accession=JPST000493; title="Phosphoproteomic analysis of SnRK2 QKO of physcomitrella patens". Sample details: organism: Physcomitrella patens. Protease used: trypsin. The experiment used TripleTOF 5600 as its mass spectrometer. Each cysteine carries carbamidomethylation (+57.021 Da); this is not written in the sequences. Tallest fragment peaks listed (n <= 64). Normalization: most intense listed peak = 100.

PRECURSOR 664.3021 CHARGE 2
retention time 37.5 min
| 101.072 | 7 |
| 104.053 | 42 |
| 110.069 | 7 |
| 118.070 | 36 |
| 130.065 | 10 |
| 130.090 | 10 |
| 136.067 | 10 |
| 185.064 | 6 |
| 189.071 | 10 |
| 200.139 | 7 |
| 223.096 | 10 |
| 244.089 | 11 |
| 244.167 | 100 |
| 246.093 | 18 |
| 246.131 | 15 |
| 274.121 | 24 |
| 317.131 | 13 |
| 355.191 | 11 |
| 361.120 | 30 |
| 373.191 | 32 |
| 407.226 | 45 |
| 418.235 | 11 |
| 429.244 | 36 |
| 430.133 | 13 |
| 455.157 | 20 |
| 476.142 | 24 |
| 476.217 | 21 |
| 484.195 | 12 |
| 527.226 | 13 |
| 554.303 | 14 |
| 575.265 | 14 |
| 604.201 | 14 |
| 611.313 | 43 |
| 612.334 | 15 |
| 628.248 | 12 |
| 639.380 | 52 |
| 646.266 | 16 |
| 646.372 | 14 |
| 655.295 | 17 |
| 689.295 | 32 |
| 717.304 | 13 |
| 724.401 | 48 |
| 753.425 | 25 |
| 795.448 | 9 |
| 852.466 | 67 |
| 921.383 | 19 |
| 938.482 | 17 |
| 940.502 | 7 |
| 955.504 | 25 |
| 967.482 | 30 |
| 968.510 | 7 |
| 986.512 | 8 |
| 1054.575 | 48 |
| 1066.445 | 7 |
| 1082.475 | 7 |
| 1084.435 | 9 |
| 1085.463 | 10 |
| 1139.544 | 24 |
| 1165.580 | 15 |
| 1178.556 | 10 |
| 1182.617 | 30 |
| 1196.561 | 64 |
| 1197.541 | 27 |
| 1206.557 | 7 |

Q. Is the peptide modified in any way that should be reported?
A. Nope.

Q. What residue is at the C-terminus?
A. It is lysine (K).

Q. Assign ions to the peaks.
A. 104.053 is immonium M | 189.071 is b2 | 244.167 is y2 | 246.093 is b3 | 361.120 is b4 | 407.226 is y3 | 476.142 is b5 | 554.303 is y4 | 604.201 is b7 | 611.313 is y5 | 655.295 is precursor-H2O^2+ | 724.401 is y6 | 795.448 is y7 | 852.466 is y8 | 921.383 is b10 | 967.482 is y9 | 1066.445 is b11-H2O | 1084.435 is b11 | 1139.544 is y11 | 1178.556 is y12-H2O | 1196.561 is y12

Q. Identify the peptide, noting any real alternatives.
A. MGGDDGALGFYPK
Match confidence: 99%
Competing matches: n/a

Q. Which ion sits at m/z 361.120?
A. m/z 361.120 is due to b4, that is, the first 4 residues (MGGD), charge 1+.

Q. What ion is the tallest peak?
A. Assignment for m/z 244.167: y2, i.e. the last 2 residues (PK), charge 1+.

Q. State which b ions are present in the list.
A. b2, b3, b4, b5, b7, b10 and b11.